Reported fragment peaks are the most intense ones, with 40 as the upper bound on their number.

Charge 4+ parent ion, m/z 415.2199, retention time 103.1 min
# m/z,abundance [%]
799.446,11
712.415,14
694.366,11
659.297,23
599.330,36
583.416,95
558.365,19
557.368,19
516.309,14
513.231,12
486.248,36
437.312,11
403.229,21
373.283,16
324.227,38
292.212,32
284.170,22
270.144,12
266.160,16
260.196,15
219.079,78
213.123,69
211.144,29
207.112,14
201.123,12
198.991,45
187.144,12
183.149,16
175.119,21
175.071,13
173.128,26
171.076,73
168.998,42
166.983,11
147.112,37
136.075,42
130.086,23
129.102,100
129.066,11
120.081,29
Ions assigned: 129.10 = y(1)-H2O+, 130.09 = y(1)-NH3+, 147.11 = y(1)+, 213.12 = b(2)-NH3+, 266.16 = y(2)-H2O+, 270.14 = b(3)-NH3+, 284.17 = y(2)+, 486.25 = y(4)+, 513.23 = b(5)-NH3+, 599.33 = y(5)+, 659.30 = b(6)+, 712.42 = y(6)+, 799.45 = y(7)+
Candidates, best first:
#1 KTGENEISSLLAMHK (99%)
Precursor mass error: -0.0 ppm
Explained intensity: 35%
Measured neutral mass: 1656.850 Da

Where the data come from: Organism of origin: Saccharomyces cerevisiae. Recorded for this sample: material: whole cell lysate, affinity pulldown eluate; medium: YPD; time: mid-exponential phase. Protein digestion was performed with trypsin. The experiment used Q Exactive as its mass spectrometer.